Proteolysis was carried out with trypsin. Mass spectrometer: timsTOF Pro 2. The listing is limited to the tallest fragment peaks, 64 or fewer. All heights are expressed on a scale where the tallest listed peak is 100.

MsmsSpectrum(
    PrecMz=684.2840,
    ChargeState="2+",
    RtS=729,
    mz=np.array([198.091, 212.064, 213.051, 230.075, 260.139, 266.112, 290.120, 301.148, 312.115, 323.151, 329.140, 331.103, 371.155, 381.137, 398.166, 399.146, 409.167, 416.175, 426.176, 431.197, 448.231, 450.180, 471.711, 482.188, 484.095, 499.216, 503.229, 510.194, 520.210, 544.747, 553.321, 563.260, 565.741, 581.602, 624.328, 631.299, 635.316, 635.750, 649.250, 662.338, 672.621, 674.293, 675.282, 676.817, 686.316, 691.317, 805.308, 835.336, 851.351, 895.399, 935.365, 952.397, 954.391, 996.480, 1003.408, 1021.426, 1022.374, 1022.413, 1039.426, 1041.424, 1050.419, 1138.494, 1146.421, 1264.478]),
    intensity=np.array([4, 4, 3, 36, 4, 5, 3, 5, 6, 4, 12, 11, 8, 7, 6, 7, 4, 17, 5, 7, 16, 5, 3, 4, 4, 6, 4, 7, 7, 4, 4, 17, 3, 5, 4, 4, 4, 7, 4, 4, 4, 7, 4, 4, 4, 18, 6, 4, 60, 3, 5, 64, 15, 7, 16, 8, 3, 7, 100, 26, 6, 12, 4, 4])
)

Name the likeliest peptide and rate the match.
DNVSTC(+57.02)QDC(+57.02)IR
P(correct): 0.99

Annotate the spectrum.
| m/z | ion |
|---|---|
| 448.231 | y3+ |
| 563.260 | y4+ |
| 691.317 | y5+ |
| 851.351 | y6+ |
| 426.176 | y6++ |
| 952.397 | y7+ |
| 1039.426 | y8+ |
| 520.210 | y8++ |
| 1138.494 | y9+ |
| 230.075 | b2+ |
| 329.140 | b3+ |
| 416.175 | b4+ |
| 805.308 | b7+ |
| 431.197 | y3-NH3+ |
| 674.293 | y5-NH3+ |
| 935.365 | y7-NH3+ |
| 1021.426 | y8-H2O+ |
| 1022.413 | y8-NH3+ |
| 212.064 | b2-H2O+ |
| 213.051 | b2-NH3+ |
| 312.115 | b3-NH3+ |
| 398.166 | b4-H2O+ |
| 399.146 | b4-NH3+ |
| 499.216 | b5-H2O+ |
| 301.148 | a3+ |
| 675.282 | p-H2O++ |

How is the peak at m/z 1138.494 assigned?
m/z 1138.494 is identified as y9+, representing the last 9 residues (VSTCQDCIR), charge 1+.

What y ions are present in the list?
y3, y4, y5, y6, y7, y8 and y9.

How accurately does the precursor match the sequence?
Theoretical m/z 684.2876; mass error -5.2 ppm.